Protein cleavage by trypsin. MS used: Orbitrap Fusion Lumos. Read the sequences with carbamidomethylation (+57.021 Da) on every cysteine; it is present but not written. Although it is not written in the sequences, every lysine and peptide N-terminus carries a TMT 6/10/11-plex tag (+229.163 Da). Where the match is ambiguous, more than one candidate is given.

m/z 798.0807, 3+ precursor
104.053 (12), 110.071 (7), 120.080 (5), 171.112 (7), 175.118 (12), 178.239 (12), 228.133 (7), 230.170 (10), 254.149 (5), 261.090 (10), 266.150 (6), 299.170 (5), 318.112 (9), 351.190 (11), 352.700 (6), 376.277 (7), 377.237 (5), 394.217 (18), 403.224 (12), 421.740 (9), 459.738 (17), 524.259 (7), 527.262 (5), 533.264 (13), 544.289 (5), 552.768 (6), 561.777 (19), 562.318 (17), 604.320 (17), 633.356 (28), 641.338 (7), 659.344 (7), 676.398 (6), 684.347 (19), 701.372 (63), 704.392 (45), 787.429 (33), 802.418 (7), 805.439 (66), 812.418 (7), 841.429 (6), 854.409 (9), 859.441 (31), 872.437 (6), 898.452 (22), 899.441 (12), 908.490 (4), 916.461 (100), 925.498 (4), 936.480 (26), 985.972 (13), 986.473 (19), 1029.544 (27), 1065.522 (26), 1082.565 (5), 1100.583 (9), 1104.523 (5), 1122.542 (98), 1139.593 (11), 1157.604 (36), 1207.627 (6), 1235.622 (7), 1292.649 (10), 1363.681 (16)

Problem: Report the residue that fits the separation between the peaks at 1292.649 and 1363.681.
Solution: The residue mass of alanine (A) is 71.037, which matches the gap of 71.032.

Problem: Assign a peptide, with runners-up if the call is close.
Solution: FGQAATMEGIGAIGGTPPAFNR
ID confidence: confident, 99%

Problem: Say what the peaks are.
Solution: 104.053 [imm M], 120.080 [imm F], 171.112 [int(GI)], 175.118 [y1], 228.133 [int(GIG)], 230.170 [cleaved tag], 261.090 [int(ME)], 266.150 [int(PPA)], 299.170 [int(GIGA)], 318.112 [int(MEG)], 351.190 [y6²⁺], 377.237 [b1], 527.262 [int(PPAFN)], 562.318 [b3], 604.320 [y5], 633.356 [b4], 676.398 [a5], 684.347 [y6-NH3], 701.372 [y6], 704.392 [b5], 787.429 [b6-H2O], 802.418 [y7], 805.439 [b6], 841.429 [y8-H2O], 859.441 [y8], 898.452 [y9-H2O], 899.441 [y9-NH3], 908.490 [a7], 916.461 [y9], 936.480 [b7], 1029.544 [y10], 1065.522 [b8], 1082.565 [y11-H2O], 1100.583 [y11], 1104.523 [b9-H2O], 1122.542 [b9], 1139.593 [y12-H2O], 1157.604 [y12], 1207.627 [a10], 1235.622 [b10], 1292.649 [b11], 1363.681 [b12]

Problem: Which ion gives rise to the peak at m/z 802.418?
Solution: m/z 802.418 = y7; the last 7 residues (TPPAFNR), charge 1+.